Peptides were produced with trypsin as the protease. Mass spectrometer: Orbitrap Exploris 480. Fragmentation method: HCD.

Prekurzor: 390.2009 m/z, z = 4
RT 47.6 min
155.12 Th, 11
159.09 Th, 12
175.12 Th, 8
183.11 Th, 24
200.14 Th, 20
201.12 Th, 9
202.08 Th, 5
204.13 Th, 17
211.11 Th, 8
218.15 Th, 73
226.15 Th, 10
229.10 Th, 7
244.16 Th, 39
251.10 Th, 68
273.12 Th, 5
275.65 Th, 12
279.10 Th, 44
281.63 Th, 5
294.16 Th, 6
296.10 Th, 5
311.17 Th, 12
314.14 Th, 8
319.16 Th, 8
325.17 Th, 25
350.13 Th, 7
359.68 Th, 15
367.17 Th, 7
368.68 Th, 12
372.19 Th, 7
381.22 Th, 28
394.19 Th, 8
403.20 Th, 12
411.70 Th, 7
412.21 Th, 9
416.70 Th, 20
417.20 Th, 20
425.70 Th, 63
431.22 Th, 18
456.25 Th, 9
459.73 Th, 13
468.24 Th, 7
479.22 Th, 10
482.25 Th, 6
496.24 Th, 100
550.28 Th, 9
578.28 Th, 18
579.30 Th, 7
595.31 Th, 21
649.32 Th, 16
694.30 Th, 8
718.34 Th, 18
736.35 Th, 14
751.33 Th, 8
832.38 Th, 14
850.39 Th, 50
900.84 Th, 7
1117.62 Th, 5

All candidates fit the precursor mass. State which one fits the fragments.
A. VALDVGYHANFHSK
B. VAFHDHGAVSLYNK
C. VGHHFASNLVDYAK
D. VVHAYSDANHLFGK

VGHHFASNLVDYAK, choice C.

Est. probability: 99%
Matched peaks: 218.15 y2, 381.22 y3, 496.24 y4, 595.31 y5, 294.16 b3, 431.22 b4, 578.28 b5, 649.32 b6, 325.17 b6^2, 736.35 b7, 368.68 b7^2, 850.39 b8, 425.70 b8^2, 482.25 b9^2, 200.14 y2-H2O, 201.12 y2-NH3, 479.22 y4-NH3, 403.20 y7-NH3^2, 718.34 b7-H2O, 359.68 b7-H2O^2, 832.38 b8-H2O, 416.70 b8-H2O^2, 417.20 b8-NH3^2, 202.08 int(SN), 251.10 int(DY-CO), 273.12 int(ASN), 279.10 int(DY), 350.13 int(DYA)